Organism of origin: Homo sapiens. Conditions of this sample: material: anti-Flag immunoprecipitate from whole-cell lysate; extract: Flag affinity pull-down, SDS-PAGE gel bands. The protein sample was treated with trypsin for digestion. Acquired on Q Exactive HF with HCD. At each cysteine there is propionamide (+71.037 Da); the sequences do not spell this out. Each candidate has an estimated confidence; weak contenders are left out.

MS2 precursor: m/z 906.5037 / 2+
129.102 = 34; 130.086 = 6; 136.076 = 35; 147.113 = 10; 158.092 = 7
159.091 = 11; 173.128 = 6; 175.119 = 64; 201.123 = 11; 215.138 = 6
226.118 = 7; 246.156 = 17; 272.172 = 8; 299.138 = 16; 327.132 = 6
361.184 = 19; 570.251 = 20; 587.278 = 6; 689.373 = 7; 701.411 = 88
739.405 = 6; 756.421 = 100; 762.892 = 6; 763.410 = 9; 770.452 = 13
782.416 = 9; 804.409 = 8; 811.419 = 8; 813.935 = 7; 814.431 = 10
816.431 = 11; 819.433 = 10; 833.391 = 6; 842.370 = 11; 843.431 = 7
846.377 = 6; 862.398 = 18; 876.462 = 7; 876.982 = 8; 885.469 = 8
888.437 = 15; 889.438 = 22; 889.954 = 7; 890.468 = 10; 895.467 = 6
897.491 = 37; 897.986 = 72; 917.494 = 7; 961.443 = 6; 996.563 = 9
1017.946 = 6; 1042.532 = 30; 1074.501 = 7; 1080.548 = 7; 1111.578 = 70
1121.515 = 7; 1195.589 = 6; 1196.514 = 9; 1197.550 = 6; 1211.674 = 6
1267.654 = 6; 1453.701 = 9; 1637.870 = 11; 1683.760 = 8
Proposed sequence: KGDLSLRPEDGVWALR (prob. 0.90)
Calculated mass: 1810.9690 Da
Precursor mass error: +13.2 ppm
Bonds covered: 8 of 15
Species: Homo sapiens
Observed mass: 1810.993 Da
Order not fixed by the main ion series: K1-G2, L4-R7, P8-E9, G11-V12, W13-A14
Fragment ions: 756.42 = y13++ | 701.41 = y6 | 897.99 = p-NH3++ | 1111.58 = b10 | 175.12 = y1 | 897.49 = p-H2O++ | 1042.53 = y9 | 770.45 = b7 | 159.09 = imm(W) | 201.12 = LS internal | 816.43 = y7 | 1637.87 = b15 | 819.43 = b15++ | 814.43 = y14++ 13C | 996.56 = b9 | 158.09 = y1-NH3 | 813.94 = y14++ | 1267.65 = b12 | 762.89 = b14++ | 173.13 = LS-CO internal